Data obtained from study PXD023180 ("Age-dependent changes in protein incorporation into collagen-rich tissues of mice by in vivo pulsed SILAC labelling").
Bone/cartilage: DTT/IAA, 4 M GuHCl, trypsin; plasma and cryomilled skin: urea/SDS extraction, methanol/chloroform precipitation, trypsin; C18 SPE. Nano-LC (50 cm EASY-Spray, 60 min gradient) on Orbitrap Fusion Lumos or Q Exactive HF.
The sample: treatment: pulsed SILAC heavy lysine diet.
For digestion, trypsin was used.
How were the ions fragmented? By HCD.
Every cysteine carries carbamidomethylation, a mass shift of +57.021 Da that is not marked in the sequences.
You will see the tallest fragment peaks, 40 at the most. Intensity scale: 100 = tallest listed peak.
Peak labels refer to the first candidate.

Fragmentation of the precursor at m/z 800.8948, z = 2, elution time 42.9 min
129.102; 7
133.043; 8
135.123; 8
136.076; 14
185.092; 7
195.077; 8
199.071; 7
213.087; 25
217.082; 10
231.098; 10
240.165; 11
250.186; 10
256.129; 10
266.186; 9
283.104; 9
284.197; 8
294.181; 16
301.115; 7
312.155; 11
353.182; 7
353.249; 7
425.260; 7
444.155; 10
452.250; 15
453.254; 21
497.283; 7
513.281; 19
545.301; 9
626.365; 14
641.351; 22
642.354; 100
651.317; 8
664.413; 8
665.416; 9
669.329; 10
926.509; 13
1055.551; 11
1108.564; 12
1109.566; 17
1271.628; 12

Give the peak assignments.
240.165 → y(2) +SK[+6.0201]
353.249 → y(3) +L
513.281 → y(4) +C
626.365 → y(5) +L
926.509 → y(8) +SNV
1055.551 → y(9) +E
1271.628 → y(11) +SE
231.098 → b(2) +ET
135.123 → y(1)-H2O
213.087 → b(2)-H2O
312.155 → b(3)-H2O
133.043 → immonium C(cam)

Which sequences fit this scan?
{"ETVSEESNVLCLSK[+6.0201]": "confident"}

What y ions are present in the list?
y2, y3, y4, y5, y8, y9 and y11.